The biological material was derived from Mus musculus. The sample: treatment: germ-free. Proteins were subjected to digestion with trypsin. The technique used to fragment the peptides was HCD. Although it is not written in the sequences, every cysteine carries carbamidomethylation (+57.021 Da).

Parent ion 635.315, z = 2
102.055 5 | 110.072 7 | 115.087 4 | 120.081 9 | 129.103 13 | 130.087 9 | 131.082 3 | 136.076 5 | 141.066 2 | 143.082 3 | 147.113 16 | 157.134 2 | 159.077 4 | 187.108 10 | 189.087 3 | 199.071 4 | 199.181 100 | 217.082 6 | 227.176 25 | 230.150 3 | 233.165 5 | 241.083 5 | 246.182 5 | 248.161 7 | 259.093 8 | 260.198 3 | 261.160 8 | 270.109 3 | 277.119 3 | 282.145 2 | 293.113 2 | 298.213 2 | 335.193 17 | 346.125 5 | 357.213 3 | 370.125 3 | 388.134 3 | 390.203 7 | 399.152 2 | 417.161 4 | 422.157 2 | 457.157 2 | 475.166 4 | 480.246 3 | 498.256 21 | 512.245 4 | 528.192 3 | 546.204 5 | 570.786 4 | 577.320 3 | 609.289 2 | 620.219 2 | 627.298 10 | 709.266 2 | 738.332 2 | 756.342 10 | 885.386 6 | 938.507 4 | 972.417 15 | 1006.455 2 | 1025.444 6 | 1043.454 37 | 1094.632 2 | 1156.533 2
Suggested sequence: LIASEEEYSTK
How sure: 0.99
Elemental formula: C55H88N12O22 | Calculated mass: 1268.6136 Da | Share of listed intensity explained: 77% | Bonds covered: 10 of 10 | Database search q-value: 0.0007 | Protein: Isoform 2 of Tropomyosin beta chain (Tpm2, P58774-2) | Location: 207-217 | Measured neutral mass: 1268.615 Da
Annotated peaks: 102.055: imm(E), 129.103: y1-H2O, 130.087: y1-NH3, 131.082: int(AS-CO), 136.076: imm(Y), 141.066: int(AS-H2O), 147.113: y1, 159.077: int(AS), 189.087: int(ST), 199.071: int(SE-H2O), 199.181: a2, 217.082: int(SE), 227.176: b2, 230.150: y2-H2O, 241.083: int(EE-H2O), 248.161: y2, 259.093: int(EE), 293.113: int(EY), 298.213: b3, 335.193: y3, 346.125: int(SEE), 370.125: int(EEE-H2O), 388.134: int(EEE), 417.161: int(ASEE), 422.157: int(EEY), 475.166: int(SEEE), 480.246: y4-H2O, 498.256: y4, 609.289: y5-H2O, 627.298: y5, 738.332: y6-H2O, 756.342: y6, 885.386: y7, 972.417: y8, 1025.444: y9-H2O, 1043.454: y9, 1156.533: y10